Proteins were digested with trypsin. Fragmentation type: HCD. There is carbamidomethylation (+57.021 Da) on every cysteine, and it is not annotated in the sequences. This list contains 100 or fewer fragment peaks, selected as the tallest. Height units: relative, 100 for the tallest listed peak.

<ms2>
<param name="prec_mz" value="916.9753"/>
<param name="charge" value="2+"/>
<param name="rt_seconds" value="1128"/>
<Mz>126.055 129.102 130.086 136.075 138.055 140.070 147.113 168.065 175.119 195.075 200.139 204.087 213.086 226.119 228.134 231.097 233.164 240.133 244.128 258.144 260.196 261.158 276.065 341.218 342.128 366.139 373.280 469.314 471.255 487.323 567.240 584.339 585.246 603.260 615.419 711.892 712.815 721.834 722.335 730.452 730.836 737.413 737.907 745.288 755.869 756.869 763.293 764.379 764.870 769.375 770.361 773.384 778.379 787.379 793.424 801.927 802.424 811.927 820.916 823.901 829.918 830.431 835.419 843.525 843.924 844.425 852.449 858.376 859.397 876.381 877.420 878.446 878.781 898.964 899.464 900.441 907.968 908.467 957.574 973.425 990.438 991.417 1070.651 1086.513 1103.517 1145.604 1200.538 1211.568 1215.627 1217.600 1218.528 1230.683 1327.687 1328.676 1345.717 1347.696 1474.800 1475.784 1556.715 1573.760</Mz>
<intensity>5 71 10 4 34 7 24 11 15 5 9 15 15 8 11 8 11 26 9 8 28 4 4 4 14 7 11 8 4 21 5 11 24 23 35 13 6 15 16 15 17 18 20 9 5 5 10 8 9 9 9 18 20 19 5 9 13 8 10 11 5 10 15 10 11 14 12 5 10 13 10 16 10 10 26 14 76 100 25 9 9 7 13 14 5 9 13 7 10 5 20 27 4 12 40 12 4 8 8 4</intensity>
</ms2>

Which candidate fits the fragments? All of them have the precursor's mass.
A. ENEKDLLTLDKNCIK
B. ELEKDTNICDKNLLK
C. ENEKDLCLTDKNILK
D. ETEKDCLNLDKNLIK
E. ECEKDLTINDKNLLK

ETEKDCLNLDKNLIK, option D. The number of matched b and y ions is 6 for A, 13 for B, 13 for C, 24 for D and 15 for E.

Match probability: 99%
Identified fragments: [(147.113, "y1 +K"), (260.196, "y2 +I"), (373.280, "y3 +L"), (487.323, "y4 +N"), (615.419, "y5 +K"), (730.452, "y6 +D"), (843.525, "y7 +L"), (957.574, "y8 +N"), (1070.651, "y9 +L"), (1230.683, "y10 +C"), (1345.717, "y11 +D"), (737.413, "y12++ +K"), (801.927, "y13++ +E"), (852.449, "y14++ +T"), (231.097, "b2 +ET"), (603.260, "b5 +EKD"), (763.293, "b6 +C"), (876.381, "b7 +L"), (1103.517, "b9 +NL"), (1218.528, "b10 +D"), (730.836, "b12++ +KN"), (1573.760, "b13 +L"), (787.379, "b13++"), (843.924, "b14++ +I"), (129.102, "y1-H2O"), (130.086, "y1-NH3"), (469.314, "y4-H2O"), (1327.687, "y11-H2O"), (1328.676, "y11-NH3"), (793.424, "y13-NH3++"), (213.086, "b2-H2O"), (342.128, "b3-H2O"), (585.246, "b5-H2O"), (745.288, "b6-H2O"), (858.376, "b7-H2O"), (721.834, "b12-H2O++"), (1556.715, "b13-NH3"), (778.379, "b13-H2O++"), (835.419, "b14-NH3++"), (907.968, "prec-H2O++"), (908.467, "prec-NH3++"), (200.139, "internal-LN-CO"), (228.134, "internal-LN"), (240.133, "internal-EK-H2O"), (244.128, "internal-KD"), (258.144, "internal-EK"), (276.065, "internal-DC"), (341.218, "internal-LNL"), (471.255, "internal-NLDK"), (722.335, "b12-H2O++ iso1"), (802.424, "y13++ iso1"), (844.425, "b14++ iso1")]